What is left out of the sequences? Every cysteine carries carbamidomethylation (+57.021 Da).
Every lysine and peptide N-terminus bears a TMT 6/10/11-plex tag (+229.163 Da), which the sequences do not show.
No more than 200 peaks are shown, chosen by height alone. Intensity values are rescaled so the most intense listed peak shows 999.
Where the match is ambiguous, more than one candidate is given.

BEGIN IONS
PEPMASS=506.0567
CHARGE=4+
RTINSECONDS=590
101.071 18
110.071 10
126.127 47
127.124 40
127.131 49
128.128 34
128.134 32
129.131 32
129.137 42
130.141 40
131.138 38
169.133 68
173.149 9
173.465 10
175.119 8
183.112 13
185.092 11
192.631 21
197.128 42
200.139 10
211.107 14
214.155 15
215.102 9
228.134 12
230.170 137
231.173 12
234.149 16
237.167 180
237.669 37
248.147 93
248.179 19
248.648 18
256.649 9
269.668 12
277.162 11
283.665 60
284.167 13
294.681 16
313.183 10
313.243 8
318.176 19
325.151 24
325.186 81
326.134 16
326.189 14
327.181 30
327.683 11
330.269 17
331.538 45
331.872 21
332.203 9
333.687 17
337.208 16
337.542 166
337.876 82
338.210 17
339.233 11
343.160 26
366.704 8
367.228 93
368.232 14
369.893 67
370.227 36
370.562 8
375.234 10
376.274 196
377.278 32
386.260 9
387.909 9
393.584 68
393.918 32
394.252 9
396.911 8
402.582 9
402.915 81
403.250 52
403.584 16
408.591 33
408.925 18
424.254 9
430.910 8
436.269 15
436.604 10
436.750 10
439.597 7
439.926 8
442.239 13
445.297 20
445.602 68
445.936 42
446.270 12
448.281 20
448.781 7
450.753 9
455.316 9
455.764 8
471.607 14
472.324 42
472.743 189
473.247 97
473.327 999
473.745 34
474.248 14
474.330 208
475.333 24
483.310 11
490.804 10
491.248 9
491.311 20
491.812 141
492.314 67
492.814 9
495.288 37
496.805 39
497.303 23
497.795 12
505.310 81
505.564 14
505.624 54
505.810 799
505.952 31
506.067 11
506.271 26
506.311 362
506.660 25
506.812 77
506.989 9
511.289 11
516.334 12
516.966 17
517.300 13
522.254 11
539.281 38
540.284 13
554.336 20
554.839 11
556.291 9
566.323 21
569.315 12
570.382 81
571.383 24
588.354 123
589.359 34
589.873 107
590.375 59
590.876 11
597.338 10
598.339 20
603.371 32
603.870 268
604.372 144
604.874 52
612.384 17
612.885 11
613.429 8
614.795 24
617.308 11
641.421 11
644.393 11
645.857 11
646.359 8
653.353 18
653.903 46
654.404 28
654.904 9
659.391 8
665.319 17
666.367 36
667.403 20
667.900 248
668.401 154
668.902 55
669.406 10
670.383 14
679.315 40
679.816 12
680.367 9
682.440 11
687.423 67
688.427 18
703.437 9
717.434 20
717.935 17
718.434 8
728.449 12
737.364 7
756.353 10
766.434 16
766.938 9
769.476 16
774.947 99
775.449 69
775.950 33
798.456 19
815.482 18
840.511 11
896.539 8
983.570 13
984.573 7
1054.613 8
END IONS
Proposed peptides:
* HQASKPVQVDPK (99%)
Calculated monoisotopic mass: 2020.2038 Da | Explained intensity: 60% | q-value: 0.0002 | Protein match: Vacuolar protein sorting-associated protein 1 (CTHT_0061810, G0SFF0) | Organism: Chaetomium thermophilum | Measured neutral mass: 2020.198 Da | Order not fixed by the main ion series: none
Identified fragments: [(101.071, "immonium Q"), (110.071, "immonium H"), (126.127, "reporter ion"), (127.124, "reporter ion"), (127.131, "reporter ion"), (128.128, "reporter ion"), (128.134, "reporter ion"), (129.131, "reporter ion"), (129.137, "reporter ion"), (130.141, "reporter ion"), (131.138, "reporter ion"), (169.133, "int PV-CO"), (197.128, "int PV"), (200.139, "int VQ-CO"), (215.102, "int VD"), (228.134, "int VQ"), (230.170, "tag ion"), (231.173, "tag ion M+1"), (237.167, "y2++"), (237.669, "y2++ M+1"), (248.147, "b2++"), (248.648, "b2++ M+1"), (283.665, "b3++"), (284.167, "b3++ M+1"), (294.681, "y3++"), (318.176, "b4-H2O++"), (325.186, "int PVQ"), (326.189, "int PVQ M+1"), (327.181, "b4++"), (327.683, "b4++ M+1"), (337.542, "b5+++"), (337.876, "b5+++ M+1"), (338.210, "b5+++ M+2"), (339.233, "a1"), (343.160, "int QVD"), (367.228, "b1"), (368.232, "b1 M+1"), (369.893, "b6+++"), (370.227, "b6+++ M+1"), (370.562, "b6+++ M+2"), (376.274, "y1"), (377.278, "y1 M+1"), (402.915, "b7+++"), (403.250, "b7+++ M+1"), (403.584, "b7+++ M+2"), (424.254, "int PVQV"), (445.297, "int SK"), (445.602, "b8+++"), (445.936, "b8+++ M+1"), (446.270, "b8+++ M+2"), (455.316, "y2-H2O"), (473.327, "y2"), (474.330, "y2 M+1"), (475.333, "y2 M+2"), (495.288, "b2"), (496.805, "b5-H2O++"), (497.303, "b5-H2O++ M+1"), (497.795, "y7-NH3++"), (516.334, "int ASK"), (516.966, "b10+++"), (517.300, "b10+++ M+1"), (539.281, "int PVQVD"), (540.284, "int PVQVD M+1"), (554.336, "b6++"), (554.839, "b6++ M+1"), (566.323, "b3"), (588.354, "y3"), (589.359, "y3 M+1"), (603.870, "b7++"), (604.372, "b7++ M+1"), (604.874, "b7++ M+2"), (641.421, "int SKPV"), (644.393, "int QASK"), (653.353, "b4"), (659.391, "b8-NH3++"), (667.900, "b8++"), (668.401, "b8++ M+1"), (668.902, "b8++ M+2"), (669.406, "y4-H2O"), (682.440, "int KPVQ"), (687.423, "y4"), (688.427, "y4 M+1"), (717.434, "b9++"), (717.935, "b9++ M+1"), (718.434, "b9++ M+2"), (728.449, "y9++"), (766.434, "b10-NH3++"), (766.938, "b10-NH3++ M+1"), (774.947, "b10++"), (775.449, "b10++ M+1"), (775.950, "b10++ M+2"), (798.456, "y5-NH3"), (815.482, "y5"), (896.539, "y6-H2O")]

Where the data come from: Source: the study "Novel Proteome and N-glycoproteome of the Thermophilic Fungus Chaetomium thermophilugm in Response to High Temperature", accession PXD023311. This one is from Thermochaetoides thermophila. Recorded for this sample: strain: CGMCC 3.17990; material: mycelium; medium: CCM medium; time: 3 days growth; temperature: 30, 50 and 55 °C mixed in one TMT set; fraction: 10. Proteins were cut into peptides with trypsin. Run on Q Exactive Plus, fragmented with HCD.